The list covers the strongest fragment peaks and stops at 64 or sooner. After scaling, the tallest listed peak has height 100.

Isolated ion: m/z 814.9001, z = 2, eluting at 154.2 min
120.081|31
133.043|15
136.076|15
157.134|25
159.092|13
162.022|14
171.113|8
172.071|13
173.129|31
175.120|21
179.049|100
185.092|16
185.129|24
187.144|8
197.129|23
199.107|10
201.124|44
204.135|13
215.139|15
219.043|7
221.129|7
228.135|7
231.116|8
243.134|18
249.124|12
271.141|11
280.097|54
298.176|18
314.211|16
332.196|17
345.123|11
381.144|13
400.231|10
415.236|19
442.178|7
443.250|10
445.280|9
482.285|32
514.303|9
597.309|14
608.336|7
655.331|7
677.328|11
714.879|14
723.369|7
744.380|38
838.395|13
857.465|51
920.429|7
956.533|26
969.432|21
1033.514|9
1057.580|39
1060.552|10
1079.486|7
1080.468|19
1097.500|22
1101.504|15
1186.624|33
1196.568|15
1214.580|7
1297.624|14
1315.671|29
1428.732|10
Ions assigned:
- y2, 204.135
- y4, 445.280
- y5, 608.336
- y6, 723.369
- y7, 838.395
- y8, 969.432
- y9, 1097.500
- y10, 1196.568
- b2, 185.129
- b3, 332.196
- b11, 1297.624
- y9-H2O, 1079.486
- y9-NH3, 1080.468
- b4-H2O, 415.236
- b5-H2O, 514.303
- a2, 157.134
- imm(F), 120.081
- imm(Y), 136.076
Candidates, best first:
1. AIFTVQMDDYLQGK	high, 99%
Modifications: none | Molecular formula: C73H113N17O23S | Bond coverage: 11 of 13 | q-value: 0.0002 | Protein: Gelsolin (GSN, O93510) | Protein positions: 125-138 | Taxon: Gallus gallus | Neutral mass: 1627.786 Da | Cleavage: one end was not made by the enzyme | Stretches of unproven order: A1-I2, G13-K14

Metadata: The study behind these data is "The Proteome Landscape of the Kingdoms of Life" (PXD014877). Recorded for this sample: organism: Gallus gallus; fraction: high-pH fraction 7. The proteins had been digested by trypsin. How were the spectra acquired? On Q Exactive, using HCD.